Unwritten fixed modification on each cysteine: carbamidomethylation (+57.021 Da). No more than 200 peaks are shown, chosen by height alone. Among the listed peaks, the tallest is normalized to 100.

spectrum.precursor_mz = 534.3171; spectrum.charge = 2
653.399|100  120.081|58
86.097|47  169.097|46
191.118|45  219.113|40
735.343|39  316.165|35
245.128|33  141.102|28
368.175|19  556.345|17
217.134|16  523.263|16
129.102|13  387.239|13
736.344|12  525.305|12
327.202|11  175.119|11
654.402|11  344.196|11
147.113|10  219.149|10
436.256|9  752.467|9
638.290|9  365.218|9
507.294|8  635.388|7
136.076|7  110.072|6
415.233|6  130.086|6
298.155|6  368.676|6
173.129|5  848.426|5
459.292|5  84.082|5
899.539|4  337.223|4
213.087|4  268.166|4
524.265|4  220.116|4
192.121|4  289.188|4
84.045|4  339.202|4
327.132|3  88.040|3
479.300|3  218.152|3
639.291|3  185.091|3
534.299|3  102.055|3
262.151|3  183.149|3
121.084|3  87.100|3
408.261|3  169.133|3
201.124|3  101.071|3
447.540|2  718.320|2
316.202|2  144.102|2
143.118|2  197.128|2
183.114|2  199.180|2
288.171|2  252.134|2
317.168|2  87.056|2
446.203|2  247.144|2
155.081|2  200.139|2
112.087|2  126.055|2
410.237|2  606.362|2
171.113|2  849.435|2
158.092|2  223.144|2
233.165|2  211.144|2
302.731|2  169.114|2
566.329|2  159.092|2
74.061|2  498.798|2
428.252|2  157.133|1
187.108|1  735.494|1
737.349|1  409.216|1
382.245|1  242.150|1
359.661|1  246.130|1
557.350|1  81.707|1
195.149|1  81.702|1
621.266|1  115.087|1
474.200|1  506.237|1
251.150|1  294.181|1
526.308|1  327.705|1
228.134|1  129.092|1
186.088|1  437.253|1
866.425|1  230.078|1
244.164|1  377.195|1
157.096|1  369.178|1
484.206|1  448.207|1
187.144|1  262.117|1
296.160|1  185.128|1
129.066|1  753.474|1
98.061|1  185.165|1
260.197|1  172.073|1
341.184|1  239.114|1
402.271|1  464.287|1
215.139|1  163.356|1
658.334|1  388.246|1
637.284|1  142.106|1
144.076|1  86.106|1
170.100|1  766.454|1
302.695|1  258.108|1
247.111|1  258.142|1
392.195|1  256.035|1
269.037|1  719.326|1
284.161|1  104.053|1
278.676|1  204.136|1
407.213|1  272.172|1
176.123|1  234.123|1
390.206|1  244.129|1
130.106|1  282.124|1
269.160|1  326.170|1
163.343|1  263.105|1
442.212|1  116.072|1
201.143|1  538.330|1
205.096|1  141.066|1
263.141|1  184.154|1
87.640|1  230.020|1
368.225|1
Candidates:
1) APFVPPGLAAK 99%
Mods: none | Molecular formula: C52H82N12O12 | Calculated monoisotopic mass: 1066.6175 Da | Mass error: +2.0 ppm | Intensity explained: 59% | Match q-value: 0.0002 | Protein: Nucleolar GTP-binding protein 1 (nog-1, O44411) | Protein's organism: Caenorhabditis elegans | Observed mass: 1066.620 Da | Order taken from the database: none
Peak annotations: 84.082 imm K-17, 86.097 imm L/I, 87.100 imm L/I iso1, 120.081 imm F, 121.084 imm F iso1, 129.102 y1-18, 130.086 y1-17, 130.106 y1-18 iso1, 141.102 a2, 142.106 a2 iso1, 143.118 int. GL-28, 147.113 y1, 155.081 int. PG, 157.133 int. LA-28, 169.097 b2, 169.133 int. VP-28, 170.100 b2 iso1, 171.113 int. GL, 185.128 int. LA, 197.128 int. VP, 200.139 y2-18, 201.124 y2-17, 201.143 y2-18 iso1, 217.134 int. PF-28, 218.152 y2, 219.149 int. FV-28, 242.150 int. GLA, 245.128 int. PF, 246.130 int. PF iso1, 247.144 int. FV, 252.134 int. PPG, 268.166 int. PGL, 278.676 y6^2, 288.171 a3, 289.188 y3, 294.181 int. VPP, 298.155 b3-18, 316.165 b3, 317.168 b3 iso1, 327.202 y7^2, 327.705 y7^2 iso1, 339.202 int. PGLA, 344.196 int. PFV, 365.218 int. PPGL, 368.225 y8-17^2, 387.239 a4, 388.246 a4 iso1, 402.271 y4, 410.237 int. PGLAA, 415.233 b4, 436.256 int. PPGLA, 459.292 y5, 498.798 y10^2, 507.294 int. PPGLAA, 556.345 y6, 557.350 y6 iso1, 653.399 y7, 654.402 y7 iso1, 752.467 y8, 753.474 y8 iso1, 899.539 y9

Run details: Organisms in this study: Caenorhabditis elegans and Homo sapiens. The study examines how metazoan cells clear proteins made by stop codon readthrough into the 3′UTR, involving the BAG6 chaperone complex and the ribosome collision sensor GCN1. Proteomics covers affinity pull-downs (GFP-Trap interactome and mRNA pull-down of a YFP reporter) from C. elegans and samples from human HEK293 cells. Proteins were digested with trypsin. Instrument used: Q Exactive HF. Fragmentation used: HCD.